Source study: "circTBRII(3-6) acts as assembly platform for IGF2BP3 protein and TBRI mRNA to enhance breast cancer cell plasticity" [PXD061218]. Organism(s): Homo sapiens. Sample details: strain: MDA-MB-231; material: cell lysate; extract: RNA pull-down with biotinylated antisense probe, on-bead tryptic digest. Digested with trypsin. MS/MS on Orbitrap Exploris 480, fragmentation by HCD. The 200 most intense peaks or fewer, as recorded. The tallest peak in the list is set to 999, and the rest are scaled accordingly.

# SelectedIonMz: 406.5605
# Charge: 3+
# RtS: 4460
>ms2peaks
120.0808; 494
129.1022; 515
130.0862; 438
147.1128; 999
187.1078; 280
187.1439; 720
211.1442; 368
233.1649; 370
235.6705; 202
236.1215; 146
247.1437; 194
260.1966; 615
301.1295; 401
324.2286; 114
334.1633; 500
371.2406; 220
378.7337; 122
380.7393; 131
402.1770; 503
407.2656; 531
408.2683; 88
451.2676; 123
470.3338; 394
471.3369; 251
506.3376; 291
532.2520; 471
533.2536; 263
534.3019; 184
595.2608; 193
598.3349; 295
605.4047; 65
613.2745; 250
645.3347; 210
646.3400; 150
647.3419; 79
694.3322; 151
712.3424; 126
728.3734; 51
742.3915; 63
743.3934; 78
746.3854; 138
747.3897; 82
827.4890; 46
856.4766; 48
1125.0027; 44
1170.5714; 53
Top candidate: YHTPNVVFIK (confidence 99%)
Precursor mass error: -0.6 ppm; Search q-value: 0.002; From protein: Pre-mRNA-processing-splicing factor 8 (PRPF8, Q6P2Q9); Protein positions: 332-341; Organism: Homo sapiens
Marked peaks:
120.0808	immonium F
129.1022	y1-H2O
130.0862	y1-NH3
147.1128	y1
247.1437	int VF
260.1966	y2
301.1295	b2
402.1770	b3
506.3376	y4
595.2608	b5-H2O
605.4047	y5
613.2745	b5
694.3322	b6-H2O
712.3424	b6